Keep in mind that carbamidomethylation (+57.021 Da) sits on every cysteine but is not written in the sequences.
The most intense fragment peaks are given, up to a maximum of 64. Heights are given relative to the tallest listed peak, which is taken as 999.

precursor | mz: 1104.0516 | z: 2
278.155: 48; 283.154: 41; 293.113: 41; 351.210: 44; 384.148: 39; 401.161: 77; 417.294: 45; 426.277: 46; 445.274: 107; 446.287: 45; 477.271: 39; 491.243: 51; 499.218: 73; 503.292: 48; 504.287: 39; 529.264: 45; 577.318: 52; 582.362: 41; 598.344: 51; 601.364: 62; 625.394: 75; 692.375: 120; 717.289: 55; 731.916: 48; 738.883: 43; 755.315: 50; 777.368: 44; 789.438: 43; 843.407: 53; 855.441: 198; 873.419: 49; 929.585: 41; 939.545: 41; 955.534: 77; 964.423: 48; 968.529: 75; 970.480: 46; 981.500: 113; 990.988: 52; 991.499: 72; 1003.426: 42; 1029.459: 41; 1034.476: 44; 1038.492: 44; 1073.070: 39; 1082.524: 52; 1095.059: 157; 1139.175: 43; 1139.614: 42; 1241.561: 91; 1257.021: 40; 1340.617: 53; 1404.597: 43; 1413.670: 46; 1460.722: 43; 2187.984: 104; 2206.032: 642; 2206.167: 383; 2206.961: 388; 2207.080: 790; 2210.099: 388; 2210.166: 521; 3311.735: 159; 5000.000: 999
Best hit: FVVVCGDGEYIIYTAMTLR
Probability correct: 80%
Other candidates: VGRFNHRNQQDQHISNTR - 5%
Precursor neutral mass: 2206.089 Da
Peak annotations under the best match:
parent+: 2207.080
y7+: 855.441
parent-H2O++: 1095.059
y6+: 692.375
b4+: 445.274
y8+: 968.529
b7+: 777.368

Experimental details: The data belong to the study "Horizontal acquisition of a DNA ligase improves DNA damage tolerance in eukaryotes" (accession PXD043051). The origin of the sample is Adineta vaga. Protease for the digest: trypsin. Mass spectrometer used: timsTOF Pro.